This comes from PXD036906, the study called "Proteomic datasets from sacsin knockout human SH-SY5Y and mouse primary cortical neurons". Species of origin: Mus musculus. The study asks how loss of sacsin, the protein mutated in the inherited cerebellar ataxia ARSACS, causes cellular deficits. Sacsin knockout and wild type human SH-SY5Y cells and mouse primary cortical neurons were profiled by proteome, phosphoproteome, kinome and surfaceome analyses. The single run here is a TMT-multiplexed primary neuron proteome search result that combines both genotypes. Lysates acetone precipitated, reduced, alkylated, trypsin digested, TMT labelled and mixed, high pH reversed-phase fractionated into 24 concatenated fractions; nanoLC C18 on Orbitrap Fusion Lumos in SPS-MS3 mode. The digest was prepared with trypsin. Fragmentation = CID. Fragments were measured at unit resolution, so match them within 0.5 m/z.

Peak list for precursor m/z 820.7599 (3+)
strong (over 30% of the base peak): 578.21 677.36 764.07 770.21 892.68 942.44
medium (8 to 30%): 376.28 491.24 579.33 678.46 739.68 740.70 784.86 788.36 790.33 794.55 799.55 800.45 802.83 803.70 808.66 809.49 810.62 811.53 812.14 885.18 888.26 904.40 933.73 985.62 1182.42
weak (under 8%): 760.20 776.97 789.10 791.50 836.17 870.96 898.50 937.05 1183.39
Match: (+229.16)-AYC(+57.02)FNPSLSTWNLVSDK(+229.16), 0.99
Molecular formula: C106[13C]8H172N24[15N]2O32S; Precursor error: +0.7 ppm; Bonds covered: 9 of 16; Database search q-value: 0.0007; Protein: Protein HIRA (Hira, Q61666); Species: Mus musculus; Precursor neutral mass: 2459.258 Da; Residues whose order the peaks leave open: A1-N5, S7-L8, S9-W11
Fragment matches: 376.28 is y1; 491.24 is y2; 578.21 is y3; 579.33 is y3 M+1; 677.36 is y4; 678.46 is y4 M+1; 739.68 is y11^2; 788.36 is y12^2; 790.33 is y5; 892.68 is b13^2; 904.40 is y6; 942.44 is b14^2; 985.62 is b15^2; 1182.42 is b8; 1183.39 is b8 M+1